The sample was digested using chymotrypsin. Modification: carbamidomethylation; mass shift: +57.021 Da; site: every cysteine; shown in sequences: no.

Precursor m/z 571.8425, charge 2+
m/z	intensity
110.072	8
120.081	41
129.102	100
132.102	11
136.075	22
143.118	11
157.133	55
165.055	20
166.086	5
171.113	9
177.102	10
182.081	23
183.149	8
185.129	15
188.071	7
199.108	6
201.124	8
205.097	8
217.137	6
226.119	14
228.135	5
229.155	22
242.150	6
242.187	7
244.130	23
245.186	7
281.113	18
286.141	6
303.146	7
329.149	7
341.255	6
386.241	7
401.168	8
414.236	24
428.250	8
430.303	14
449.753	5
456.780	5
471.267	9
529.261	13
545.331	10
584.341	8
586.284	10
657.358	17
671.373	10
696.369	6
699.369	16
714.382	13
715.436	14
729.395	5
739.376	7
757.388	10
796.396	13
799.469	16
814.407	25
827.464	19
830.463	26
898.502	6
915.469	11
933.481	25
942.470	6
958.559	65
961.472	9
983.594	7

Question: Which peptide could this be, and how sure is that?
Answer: AIKDGIDKGLL (confident, 99%)

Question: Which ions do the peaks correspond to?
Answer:
y9	958.559
a2	157.133
y8	830.463
internal IKDG	414.236
b2	185.129
y4	430.303
y7	715.436
y1	132.102
y5	545.331
y9-NH3(2+)	471.267
internal DGID	401.168
b4	428.250
y2	245.186
b9	898.502
internal DGI	286.141
b9(2+)	449.753